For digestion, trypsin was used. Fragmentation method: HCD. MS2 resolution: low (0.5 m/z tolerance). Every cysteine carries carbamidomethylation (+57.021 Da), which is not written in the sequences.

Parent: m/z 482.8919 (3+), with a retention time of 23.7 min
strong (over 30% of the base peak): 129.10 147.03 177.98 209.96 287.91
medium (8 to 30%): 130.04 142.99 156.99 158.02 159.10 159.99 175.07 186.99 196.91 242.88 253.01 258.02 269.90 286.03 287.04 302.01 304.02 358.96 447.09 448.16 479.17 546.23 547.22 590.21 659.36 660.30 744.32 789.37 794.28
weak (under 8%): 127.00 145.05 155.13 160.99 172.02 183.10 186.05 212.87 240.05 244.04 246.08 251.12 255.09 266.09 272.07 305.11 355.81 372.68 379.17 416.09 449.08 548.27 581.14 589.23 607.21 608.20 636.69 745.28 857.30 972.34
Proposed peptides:
1. SSGGGEDIHQGFQK [near certain]
Mods: none
Chemical formula: C60H91N19O23
Calculated monoisotopic mass: 1445.6535 Da
Precursor mass error: +0.2 ppm
Intensity explained: 28%
Backbone bonds with an ion: 6 of 13
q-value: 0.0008
Measured neutral mass: 1445.654 Da
Residues the ladder does not order: G3-E6, G11-K14
Explained peaks: 147.03 -> y1 or a2; 129.10 -> y1-H2O; 447.09 -> a6; 744.32 -> y6; 156.99 -> b2-H2O; 175.07 -> b2; 590.21 -> b7; 479.17 -> y4; 857.30 -> y7; 745.28 -> y6 iso1; 607.21 -> y5; 372.68 -> y6^2; 636.69 -> y12^2; 589.23 -> y5-H2O; 972.34 -> y8